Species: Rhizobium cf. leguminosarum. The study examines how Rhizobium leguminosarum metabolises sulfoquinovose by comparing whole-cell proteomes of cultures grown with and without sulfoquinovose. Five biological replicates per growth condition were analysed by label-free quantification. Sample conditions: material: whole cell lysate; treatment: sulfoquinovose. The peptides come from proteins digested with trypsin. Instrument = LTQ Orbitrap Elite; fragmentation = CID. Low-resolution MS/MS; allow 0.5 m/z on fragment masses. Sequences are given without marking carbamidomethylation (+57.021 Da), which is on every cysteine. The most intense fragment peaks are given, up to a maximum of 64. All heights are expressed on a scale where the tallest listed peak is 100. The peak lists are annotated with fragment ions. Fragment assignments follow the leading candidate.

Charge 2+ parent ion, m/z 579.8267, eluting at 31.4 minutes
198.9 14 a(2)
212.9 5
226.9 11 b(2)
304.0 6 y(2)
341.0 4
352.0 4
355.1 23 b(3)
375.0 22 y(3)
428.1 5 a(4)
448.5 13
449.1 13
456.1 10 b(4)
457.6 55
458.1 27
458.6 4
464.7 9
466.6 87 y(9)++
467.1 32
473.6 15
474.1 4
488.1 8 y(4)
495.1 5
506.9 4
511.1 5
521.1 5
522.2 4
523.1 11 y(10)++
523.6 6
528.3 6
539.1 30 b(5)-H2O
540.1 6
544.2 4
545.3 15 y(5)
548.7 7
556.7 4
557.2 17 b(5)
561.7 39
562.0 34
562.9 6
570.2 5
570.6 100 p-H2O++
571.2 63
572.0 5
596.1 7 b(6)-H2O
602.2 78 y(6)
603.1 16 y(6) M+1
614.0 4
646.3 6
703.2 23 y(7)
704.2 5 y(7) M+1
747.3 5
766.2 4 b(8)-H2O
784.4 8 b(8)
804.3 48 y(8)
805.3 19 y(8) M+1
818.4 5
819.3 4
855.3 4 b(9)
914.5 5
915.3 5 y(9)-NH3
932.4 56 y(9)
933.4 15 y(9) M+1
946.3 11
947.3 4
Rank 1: LIQTTGGLAER
Confidence in the match: confident
Elemental formula: C49H87N15O17 | Intensity explained: 60% | Bond coverage: 9 of 10 | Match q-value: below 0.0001 | Precursor neutral mass: 1157.639 Da | Order taken from the database: E10-R11